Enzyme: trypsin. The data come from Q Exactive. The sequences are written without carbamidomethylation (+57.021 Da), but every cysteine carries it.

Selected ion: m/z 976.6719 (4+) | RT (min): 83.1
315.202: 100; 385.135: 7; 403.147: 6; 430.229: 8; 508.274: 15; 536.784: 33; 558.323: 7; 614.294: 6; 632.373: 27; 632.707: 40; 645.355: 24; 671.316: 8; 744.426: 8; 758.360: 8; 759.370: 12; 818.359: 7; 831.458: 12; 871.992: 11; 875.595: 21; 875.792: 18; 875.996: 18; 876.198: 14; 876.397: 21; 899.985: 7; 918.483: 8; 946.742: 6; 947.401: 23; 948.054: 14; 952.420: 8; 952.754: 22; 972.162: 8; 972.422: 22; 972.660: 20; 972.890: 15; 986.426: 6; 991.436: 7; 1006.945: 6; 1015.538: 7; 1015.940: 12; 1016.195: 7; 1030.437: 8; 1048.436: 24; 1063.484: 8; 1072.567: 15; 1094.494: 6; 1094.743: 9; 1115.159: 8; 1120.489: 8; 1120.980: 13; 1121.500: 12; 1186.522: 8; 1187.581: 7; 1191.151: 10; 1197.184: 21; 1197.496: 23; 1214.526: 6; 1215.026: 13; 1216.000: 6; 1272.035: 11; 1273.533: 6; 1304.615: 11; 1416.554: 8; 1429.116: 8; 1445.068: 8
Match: DASEASKEETPSENGMN[Deamidated]NGDHEVASEDGPSSVSKDPAK (45%) or DASEASKEETPSEN[Deamidated]GMNNGDHEVASEDGPSSVSKDPAK (25%) or DASEASKEETPSENGMNN[Deamidated]GDHEVASEDGPSSVSKDPAK (20%)
The site of the modification is ambiguous.
Precursor neutral mass: 3902.658 Da
Peak identities, taking the likeliest candidate:
y3	315.202
b4-H2O	385.135
b4	403.147
y4	430.229
y10++	508.274
y11++	536.784
y5	558.323
y6	645.355
y20+++	671.316
y7	744.426
b8	818.359
y8	831.458
y9	918.483
b9	947.401
y28+++	952.754
p-H2O++++	972.162
p-NH3++++	972.422
y29+++	986.426
y10	1015.538
b10-H2O	1030.437
b10	1048.436
y21++	1063.484
y11	1072.567
y32+++	1115.159
y22++	1120.980
y23++	1186.522
y12	1187.581
b12-H2O	1214.526
y24++	1215.026
y25++	1272.035
b27++	1416.554
b28++	1445.068